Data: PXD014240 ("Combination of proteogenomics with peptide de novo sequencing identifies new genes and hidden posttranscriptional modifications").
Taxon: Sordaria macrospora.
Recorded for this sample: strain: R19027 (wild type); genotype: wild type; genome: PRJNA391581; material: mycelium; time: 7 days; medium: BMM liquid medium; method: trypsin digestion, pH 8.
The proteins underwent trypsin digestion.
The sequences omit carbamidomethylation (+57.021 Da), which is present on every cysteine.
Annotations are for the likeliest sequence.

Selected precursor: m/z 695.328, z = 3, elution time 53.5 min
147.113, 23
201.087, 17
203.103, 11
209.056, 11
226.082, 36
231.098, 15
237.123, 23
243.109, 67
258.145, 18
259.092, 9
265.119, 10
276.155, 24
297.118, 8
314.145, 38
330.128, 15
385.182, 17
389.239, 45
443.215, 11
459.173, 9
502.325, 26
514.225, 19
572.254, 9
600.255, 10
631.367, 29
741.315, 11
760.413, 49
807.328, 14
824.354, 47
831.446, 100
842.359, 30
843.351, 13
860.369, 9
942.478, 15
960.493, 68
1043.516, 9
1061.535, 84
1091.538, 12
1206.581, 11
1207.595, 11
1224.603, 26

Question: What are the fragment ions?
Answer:
- 147.113: y1
- 276.155: y2
- 389.239: y3
- 502.325: y4
- 631.367: y5
- 760.413: y6
- 831.446: y7
- 960.493: y8
- 1061.535: y9
- 1224.603: y10
- 243.109: b2
- 314.145: b3
- 385.182: b4
- 514.225: b5
- 860.369: b9
- 258.145: y2-H2O
- 942.478: y8-H2O
- 1043.516: y9-H2O
- 1206.581: y10-H2O
- 226.082: b2-NH3
- 297.118: b3-NH3
- 741.315: b8-H2O
- 842.359: b9-H2O
- 843.351: b9-NH3
- 201.087: internal-AE
- 203.103: internal-TT
- 231.098: internal-TE
- 237.123: internal-TY-CO
- 259.092: internal-EE
- 265.119: internal-TY
- 330.128: internal-EAE
- 443.215: internal-AEEI
- 459.173: internal-EAEE
- 1207.595: y10-H2O isotope

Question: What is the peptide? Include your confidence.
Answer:
1. NQAAESGTTYTEAEEILEK (99%)

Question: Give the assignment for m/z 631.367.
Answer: m/z 631.367 represents y5, namely the last 5 residues (EILEK), charge 1+.

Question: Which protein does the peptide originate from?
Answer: Uncharacterized protein (SMACR_01469, A0A8S8ZTA1), residues 565 to 583.